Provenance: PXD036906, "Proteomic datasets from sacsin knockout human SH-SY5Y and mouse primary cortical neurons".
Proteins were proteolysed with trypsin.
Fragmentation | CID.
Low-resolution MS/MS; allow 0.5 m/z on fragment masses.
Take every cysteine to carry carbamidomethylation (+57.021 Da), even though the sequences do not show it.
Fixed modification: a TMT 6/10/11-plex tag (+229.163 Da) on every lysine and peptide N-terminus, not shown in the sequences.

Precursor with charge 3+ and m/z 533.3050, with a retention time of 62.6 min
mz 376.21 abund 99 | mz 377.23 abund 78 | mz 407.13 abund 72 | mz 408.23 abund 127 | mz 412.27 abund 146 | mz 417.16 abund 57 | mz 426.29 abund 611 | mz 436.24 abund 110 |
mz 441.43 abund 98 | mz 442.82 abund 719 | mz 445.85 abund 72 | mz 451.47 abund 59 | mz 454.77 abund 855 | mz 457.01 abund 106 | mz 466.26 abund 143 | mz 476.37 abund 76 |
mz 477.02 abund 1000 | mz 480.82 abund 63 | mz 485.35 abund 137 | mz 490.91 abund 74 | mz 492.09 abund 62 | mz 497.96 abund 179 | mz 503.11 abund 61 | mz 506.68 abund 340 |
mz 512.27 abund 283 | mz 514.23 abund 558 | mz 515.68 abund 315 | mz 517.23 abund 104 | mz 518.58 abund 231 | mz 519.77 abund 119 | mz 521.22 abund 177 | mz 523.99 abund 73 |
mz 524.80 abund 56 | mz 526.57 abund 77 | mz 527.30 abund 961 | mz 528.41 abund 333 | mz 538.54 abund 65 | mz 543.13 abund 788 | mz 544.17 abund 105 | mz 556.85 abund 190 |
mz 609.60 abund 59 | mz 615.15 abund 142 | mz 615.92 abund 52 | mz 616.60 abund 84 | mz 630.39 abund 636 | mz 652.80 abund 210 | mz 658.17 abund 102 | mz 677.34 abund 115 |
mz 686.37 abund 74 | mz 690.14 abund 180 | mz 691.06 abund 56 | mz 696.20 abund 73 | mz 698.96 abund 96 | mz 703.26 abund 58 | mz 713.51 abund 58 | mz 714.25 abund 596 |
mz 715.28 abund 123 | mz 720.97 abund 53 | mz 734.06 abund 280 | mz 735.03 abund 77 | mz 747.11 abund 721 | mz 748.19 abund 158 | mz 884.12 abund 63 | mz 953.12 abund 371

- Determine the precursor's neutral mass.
  1596.893 Da; that is (m/z − 1.00728) times 3.

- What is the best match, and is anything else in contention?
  {"VQGTVHGFPISAR": 0.99}

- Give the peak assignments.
  b6^2+ (426.29) | y8^2+ (442.82) | b7^2+ (454.77) | b2 (457.01) | b3 (514.23) | precursor-H2O^3+ (527.30) | y5 (543.13) | y5 iso1 (544.17) | b4 (615.15) | y6 (690.14) | y6 iso1 (691.06) | b5-H2O (696.20) | b5 (714.25) | b5 iso1 (715.28) | y7 (747.11) | y7 iso1 (748.19)